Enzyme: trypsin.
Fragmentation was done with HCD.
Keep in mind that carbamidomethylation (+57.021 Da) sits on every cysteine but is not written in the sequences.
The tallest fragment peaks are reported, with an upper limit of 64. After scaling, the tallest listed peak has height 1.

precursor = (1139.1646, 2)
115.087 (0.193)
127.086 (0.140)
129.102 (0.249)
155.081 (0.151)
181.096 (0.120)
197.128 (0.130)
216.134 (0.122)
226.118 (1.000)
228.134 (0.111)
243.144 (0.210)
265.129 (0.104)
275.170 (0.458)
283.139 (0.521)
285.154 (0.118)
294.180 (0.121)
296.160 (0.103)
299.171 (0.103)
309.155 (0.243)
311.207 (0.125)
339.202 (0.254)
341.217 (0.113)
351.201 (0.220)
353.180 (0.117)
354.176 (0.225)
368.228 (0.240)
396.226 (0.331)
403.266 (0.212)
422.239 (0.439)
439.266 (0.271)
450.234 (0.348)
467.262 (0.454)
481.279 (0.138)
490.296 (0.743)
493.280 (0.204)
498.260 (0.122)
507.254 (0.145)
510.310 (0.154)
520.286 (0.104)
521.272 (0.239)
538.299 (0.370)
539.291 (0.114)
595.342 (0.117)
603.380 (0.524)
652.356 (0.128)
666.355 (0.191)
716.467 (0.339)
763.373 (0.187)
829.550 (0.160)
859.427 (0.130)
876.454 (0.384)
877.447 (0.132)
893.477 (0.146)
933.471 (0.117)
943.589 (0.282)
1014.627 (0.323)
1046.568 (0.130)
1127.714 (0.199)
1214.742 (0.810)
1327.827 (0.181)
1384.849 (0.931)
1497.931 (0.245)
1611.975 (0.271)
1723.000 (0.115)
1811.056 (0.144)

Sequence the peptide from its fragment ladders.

Precursor (2+) at m/z 1139.1646: neutral mass 2276.315 Da.

y series, read from the C-terminus, beginning at water plus a proton (19.018):
y(n) 275.170: +256.152 = possibly K + Q
y(n) 403.266: +128.096 = K
y(n) 490.296: +87.030 = S
y(n) 603.380: +113.084 = L/I
y(n) 716.467: +113.087 = L/I
y(n) 829.550: +113.083 = L/I
y(n) 943.589: +114.039 = N
y(n) 1014.627: +71.038 = A
y(n) 1127.714: +113.087 = L/I
y(n) 1214.742: +87.028 = S
y(n) 1327.827: +113.085 = L/I
y(n) 1384.849: +57.022 = G
y(n) 1497.931: +113.082 = L/I
y(n) 1611.975: +114.044 = N
y(n) 1811.056: +199.081 = possibly A + Q
From: last y ion; to: whole peptide (MH+); difference: 466.27 = an unresolved gap

b series, reading in from the N-terminus, initial value a proton (1.007):
b2 155.081: +154.074 = possibly G + P
b3 283.139: +128.058 = Q
b4 396.226: +113.087 = L/I
b5 467.262: +71.036 = A
b6 538.299: +71.037 = A
b7 666.355: +128.056 = Q
b9 893.477: +227.122 = possibly A + R, or L/I + N, or Q + V

From these steps alone: [154.074 Da]QLAAQNLGLSLANLLLSK[256.152 Da]. Each L may be isoleucine.

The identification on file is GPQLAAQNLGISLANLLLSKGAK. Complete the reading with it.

- GP: calculated 154.074, observed 154.074
- GAK: calculated 256.154, observed 256.152
Peptide mass: 2276.322 Da (calculated).

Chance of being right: 99%
Explained peaks: 226.12 [PQ internal], 1384.85 [y14], 1214.74 [y12], 490.30 [y5], 603.38 [y6], 283.14 [b3], 275.17 [y3], 467.26 [b5], 876.45 [b9-NH3], 538.30 [b6], 450.23 [b5-NH3], 716.47 [y7], 396.23 [b4], 1014.63 [y10], 943.59 [y9], 439.27 [a5], 1611.98 [y16], 339.20 [PQL internal], 129.10 [y1-H2O], 1497.93 [y15], 368.23 [a4], 521.27 [b6-NH3], 403.27 [y4], 1127.71 [y11], 666.36 [b7], 763.37 [b8-NH3], 1327.83 [y13], 829.55 [y8], 155.08 [b2], 893.48 [b9], 1811.06 [y18], 127.09 [a2], 1046.57 [b11-NH3], 216.13 [SK internal], 285.15 [NLG internal], 933.47 [b10-NH3], 1723.00 [y17-NH3], 341.22 [NLL internal], 228.13 [NL internal], 520.29 [b6-H2O], 265.13 [b3-H2O], 299.17 [LAN internal]